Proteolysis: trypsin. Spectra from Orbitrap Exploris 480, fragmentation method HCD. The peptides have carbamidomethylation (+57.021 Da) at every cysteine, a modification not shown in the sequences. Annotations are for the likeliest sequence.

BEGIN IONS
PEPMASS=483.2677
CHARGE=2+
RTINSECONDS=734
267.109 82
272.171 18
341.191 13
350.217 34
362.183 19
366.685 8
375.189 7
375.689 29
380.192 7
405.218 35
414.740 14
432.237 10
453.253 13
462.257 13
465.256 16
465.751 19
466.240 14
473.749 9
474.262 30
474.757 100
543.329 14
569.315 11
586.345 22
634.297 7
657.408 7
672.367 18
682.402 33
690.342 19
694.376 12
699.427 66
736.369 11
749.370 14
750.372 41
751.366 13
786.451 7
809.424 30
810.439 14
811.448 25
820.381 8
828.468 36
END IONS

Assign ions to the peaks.
267.109 -> b2 | 272.171 -> y2 | 350.217 -> y6(2+) | 362.183 -> b3-H2O | 380.192 -> b3 | 414.740 -> y7(2+) | 474.262 -> parent-H2O(2+) | 474.757 -> parent-NH3(2+) | 569.315 -> y5-NH3 | 586.345 -> y5 | 682.402 -> y6-NH3 | 694.376 -> b6 | 699.427 -> y6 | 811.448 -> y7-NH3 | 828.468 -> y7

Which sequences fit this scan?
1) HELGTRPR (good)

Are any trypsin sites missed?
No missed sites.

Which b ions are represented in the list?
b2, b3 and b6.